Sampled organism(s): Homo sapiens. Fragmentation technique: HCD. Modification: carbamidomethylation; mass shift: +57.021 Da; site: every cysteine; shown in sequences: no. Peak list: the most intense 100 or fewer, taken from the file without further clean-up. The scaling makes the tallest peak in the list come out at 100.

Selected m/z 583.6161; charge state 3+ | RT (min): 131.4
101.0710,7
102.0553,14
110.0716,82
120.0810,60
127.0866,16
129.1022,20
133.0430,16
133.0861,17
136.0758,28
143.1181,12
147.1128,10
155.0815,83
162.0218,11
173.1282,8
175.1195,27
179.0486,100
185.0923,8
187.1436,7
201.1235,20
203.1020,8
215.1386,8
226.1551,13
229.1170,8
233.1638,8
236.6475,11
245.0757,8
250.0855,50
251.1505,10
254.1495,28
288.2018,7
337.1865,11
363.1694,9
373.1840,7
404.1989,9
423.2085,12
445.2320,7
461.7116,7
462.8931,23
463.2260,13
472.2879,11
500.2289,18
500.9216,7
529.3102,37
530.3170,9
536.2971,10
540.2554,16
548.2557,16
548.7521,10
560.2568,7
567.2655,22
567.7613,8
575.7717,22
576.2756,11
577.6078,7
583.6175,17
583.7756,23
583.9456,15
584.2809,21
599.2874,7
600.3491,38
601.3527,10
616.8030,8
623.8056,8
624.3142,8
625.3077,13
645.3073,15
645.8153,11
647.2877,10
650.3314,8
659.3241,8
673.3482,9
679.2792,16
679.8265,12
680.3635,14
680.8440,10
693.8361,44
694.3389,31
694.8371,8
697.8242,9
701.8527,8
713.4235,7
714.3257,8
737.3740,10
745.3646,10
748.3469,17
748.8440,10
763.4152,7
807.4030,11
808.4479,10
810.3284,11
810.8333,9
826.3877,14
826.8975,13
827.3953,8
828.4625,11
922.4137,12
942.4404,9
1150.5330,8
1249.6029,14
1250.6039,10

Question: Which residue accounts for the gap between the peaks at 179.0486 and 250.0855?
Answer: The gap amounts to 71.0369; the matching residue is alanine (A) at residue mass 71.0371.

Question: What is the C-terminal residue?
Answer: Cysteine (C)

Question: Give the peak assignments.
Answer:
179.05	y1 +C
250.09	y2 +A
363.17	y3 +L
500.23	y4 +H
599.29	y5 +V
807.40	y7 +HA
404.20	y7^2
922.41	y8 +D
461.71	y8^2
647.29	y11^2 +EEI
697.82	y12^2 +T
748.35	y13^2 +T
826.39	y15^2 +GV
155.08	b2 +PG
254.15	b3 +V
714.33	b7
942.44	b9 +ID
540.26	b10^2 +H
1150.53	b11 +A
575.77	b11^2
1249.60	b12 +V
625.31	b12^2
693.84	b13^2 +H
337.19	b4-H2O
127.09	a2
226.16	a3
577.61	parent-H2O^3
583.62	parent^3
173.13	int. VT-CO
185.09	int. TT-H2O
201.12	int. VT
203.10	int. TT
229.12	int. ID
251.15	int. HL
445.23	int. HAVH
102.06	immonium E
110.07	immonium H
133.04	immonium C(cam)
576.28	b11^2 13C
694.34	b13^2 13C
694.84	b13^2 13C2
748.84	y13^2 13C
1250.60	b12 13C

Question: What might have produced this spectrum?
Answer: PGVTTEEIDHAVHLAC (firm)

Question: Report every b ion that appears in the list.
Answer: b2, b3, b7, b9, b10, b11, b12 and b13.

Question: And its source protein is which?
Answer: Methionine aminopeptidase 1 (METAP1, P53582), residues 159 to 174.

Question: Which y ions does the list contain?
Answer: y1, y2, y3, y4, y5, y7, y8, y11, y12, y13 and y15.